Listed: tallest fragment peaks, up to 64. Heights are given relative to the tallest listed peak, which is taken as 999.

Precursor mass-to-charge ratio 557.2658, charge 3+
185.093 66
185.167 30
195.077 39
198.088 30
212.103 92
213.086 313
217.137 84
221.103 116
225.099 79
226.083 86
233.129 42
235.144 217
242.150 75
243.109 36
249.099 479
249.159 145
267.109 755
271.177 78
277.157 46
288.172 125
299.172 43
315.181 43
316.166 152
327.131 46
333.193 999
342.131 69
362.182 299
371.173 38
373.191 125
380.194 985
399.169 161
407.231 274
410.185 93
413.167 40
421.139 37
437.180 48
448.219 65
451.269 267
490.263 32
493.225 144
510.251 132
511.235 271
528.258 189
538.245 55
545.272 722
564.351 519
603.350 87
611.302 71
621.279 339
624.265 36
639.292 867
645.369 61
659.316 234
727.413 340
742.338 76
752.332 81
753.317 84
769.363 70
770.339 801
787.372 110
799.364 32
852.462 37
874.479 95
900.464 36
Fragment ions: 333.193: y2 +WK, 448.219: y3 +D, 545.272: y4 +P, 659.316: y5 +N, 787.372: y6 +Q, 900.464: y7 +L, 267.109: b2 +EH, 380.194: b3 +I, 511.235: b4 +M, 639.292: b5 +Q, 770.339: b6 +M, 315.181: y2-H2O, 316.166: y2-NH3, 769.363: y6-H2O, 249.099: b2-H2O, 362.182: b3-H2O, 493.225: b4-H2O, 621.279: b5-H2O, 611.302: a5, 742.338: a6, 185.093: int PD-CO, 212.103: int NP, 213.086: int PD, 242.150: int LQ, 243.109: int QN, 327.131: int NPD, 373.191: int IMQ, 399.169: int PDW, 510.251: int HIMQ
Best hit: EHIMQMLQNPDWK
Conf.: 0.99
Molecular formula: C73H112N20O21S2
Theoretical neutral mass: 1668.7752 Da
Mass error: +0.2 ppm
Explained intensity: 70%
Bond coverage: 10 of 12
Protein: Importin-5 (IPO5, O00410)
Position in protein: 361-373
Order taken from the database: E1-H2, W12-K13

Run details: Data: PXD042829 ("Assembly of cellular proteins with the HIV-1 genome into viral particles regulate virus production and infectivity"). Sample species: Homo sapiens. Sample conditions: strain: SupT1; material: whole-cell lysate; dataset: whole-cell proteome. The digesting enzyme was trypsin. Data acquired on Q Exactive. Charge deconvolution was applied to those fragments whose charge was readable.